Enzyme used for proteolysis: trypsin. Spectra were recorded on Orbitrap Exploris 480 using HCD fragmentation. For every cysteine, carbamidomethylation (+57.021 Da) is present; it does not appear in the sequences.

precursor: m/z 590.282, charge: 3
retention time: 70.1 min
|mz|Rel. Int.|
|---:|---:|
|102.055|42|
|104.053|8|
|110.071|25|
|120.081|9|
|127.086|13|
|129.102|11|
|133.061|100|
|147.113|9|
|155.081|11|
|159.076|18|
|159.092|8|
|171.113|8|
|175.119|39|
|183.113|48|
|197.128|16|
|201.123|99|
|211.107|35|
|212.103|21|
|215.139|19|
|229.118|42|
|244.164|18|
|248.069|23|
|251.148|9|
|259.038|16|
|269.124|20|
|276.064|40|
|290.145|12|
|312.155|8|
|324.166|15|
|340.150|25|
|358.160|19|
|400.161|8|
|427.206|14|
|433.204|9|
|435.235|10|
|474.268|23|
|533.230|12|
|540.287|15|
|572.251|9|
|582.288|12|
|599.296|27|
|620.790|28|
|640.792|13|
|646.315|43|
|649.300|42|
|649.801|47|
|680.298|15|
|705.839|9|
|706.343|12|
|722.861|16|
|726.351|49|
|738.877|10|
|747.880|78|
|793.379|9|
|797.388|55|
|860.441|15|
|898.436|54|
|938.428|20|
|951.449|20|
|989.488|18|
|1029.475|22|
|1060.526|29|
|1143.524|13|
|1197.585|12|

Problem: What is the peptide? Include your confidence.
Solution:
1. NCPTVHAETLGDAIDR, probability 99%

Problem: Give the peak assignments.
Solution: 102.06 -> E immonium; 110.07 -> H immonium; 175.12 -> y1; 290.15 -> y2; 435.24 -> internal PTVH; 474.27 -> y4; 572.25 -> b5; 599.30 -> y11++; 646.32 -> y6; 738.88 -> y14-H2O++; 747.88 -> y14++; 860.44 -> y8; 989.49 -> y9; 1060.53 -> y10; 1197.59 -> y11
Probably co-isolated: EVEIGPNMTAGELHDR/3 at m/z 589.95, with 229.12 -> b2; 358.16 -> b3; 427.21 -> y3; 540.29 -> y4; 726.35 -> y6; 797.39 -> y7; 898.44 -> y8; 1029.48 -> y9; 1143.52 -> y10